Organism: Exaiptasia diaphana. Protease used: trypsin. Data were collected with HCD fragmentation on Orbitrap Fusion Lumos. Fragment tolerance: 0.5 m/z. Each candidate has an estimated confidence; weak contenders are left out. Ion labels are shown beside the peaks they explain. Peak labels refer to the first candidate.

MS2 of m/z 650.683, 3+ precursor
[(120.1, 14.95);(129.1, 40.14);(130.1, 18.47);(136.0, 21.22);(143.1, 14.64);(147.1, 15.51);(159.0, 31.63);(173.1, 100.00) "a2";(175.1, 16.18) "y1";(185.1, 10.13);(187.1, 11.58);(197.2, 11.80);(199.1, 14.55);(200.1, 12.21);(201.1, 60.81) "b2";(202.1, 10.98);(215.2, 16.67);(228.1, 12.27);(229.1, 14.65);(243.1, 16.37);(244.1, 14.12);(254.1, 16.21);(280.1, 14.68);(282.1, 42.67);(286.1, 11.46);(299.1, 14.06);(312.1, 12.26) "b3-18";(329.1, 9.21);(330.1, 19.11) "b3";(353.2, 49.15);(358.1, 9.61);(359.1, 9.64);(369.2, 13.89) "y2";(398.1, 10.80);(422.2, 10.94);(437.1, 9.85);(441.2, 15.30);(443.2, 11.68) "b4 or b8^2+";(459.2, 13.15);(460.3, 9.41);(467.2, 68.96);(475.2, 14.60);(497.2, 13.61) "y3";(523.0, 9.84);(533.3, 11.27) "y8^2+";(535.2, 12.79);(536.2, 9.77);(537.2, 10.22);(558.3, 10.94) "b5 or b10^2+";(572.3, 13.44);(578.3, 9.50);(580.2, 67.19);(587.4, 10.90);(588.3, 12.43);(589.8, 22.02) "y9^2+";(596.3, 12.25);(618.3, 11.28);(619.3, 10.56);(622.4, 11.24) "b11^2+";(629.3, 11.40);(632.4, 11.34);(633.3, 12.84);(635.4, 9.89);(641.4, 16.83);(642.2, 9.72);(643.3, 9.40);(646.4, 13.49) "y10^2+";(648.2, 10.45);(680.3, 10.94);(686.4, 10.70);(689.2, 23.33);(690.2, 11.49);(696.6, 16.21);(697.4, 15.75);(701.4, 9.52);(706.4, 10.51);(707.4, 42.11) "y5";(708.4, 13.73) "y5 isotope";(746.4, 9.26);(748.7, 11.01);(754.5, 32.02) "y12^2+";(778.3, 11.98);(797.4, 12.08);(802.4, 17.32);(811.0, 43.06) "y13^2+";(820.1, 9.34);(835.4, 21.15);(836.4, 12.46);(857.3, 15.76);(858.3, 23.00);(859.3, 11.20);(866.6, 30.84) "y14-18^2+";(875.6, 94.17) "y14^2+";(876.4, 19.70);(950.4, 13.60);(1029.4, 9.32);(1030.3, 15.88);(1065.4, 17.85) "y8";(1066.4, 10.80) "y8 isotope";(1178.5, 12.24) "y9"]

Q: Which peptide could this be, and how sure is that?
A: TVELDTLLDDKPIQH(cam)R
Confidence in the match: 90%

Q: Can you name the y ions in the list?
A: y1, y2, y3, y5, y8, y9, y10, y12, y13 and y14.

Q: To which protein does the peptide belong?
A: Gelsolin-like domain-containing protein (A0A913XRI9), residues 113 to 128.

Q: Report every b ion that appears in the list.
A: b2, b3 and b11.

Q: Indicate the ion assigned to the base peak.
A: m/z 173.1, ion a2, the first 2 residues (TV), charge 1+, minus CO.